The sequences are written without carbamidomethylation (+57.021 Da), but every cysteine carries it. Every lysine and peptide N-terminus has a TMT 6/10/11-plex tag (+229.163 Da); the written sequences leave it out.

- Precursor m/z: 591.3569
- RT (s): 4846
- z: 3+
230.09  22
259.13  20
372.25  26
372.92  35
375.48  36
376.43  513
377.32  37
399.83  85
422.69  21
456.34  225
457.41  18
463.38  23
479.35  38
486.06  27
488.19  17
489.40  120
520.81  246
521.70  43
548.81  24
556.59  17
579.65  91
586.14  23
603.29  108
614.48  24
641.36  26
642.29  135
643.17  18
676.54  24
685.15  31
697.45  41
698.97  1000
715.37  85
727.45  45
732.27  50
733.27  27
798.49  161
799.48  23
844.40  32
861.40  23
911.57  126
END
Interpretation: EAALLALEENIK (99%)
Molecular formula: C74[13C]8H140N16[15N]2O24
Precursor mass error: -0.5 ppm
Bonds covered: 8 of 11
Protein match: ATPase family gene 2 protein homolog A (Afg2a, Q3UMC0)
Measured neutral mass: 1771.049 Da
Interpreted peaks: [(376.43, "y1"), (377.32, "y1 M+1"), (399.83, "b6++"), (456.34, "b7++"), (489.40, "y2"), (520.81, "b8++"), (579.65, "y8++"), (603.29, "y3"), (614.48, "b4"), (642.29, "b10++"), (698.97, "b11++"), (715.37, "y4-NH3"), (727.45, "b5"), (798.49, "b6"), (799.48, "b6 M+1"), (861.40, "y5"), (911.57, "b7")]

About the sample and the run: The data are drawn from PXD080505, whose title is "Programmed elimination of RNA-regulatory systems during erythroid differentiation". Organisms in this study: Homo sapiens and Mus musculus. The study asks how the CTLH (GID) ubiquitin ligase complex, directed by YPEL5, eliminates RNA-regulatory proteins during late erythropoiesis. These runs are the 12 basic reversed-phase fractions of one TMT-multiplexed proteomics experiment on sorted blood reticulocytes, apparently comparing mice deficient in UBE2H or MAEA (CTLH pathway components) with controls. Conditions of this sample: material: sorted blood reticulocytes; method: TMT multiplexed, SPS-MS3 with FAIMS; fraction: BPRP fraction 04. The sample was digested using trypsin. Precursor fragmentation: CID. Fragment masses are of low resolution, good to about 0.5 m/z.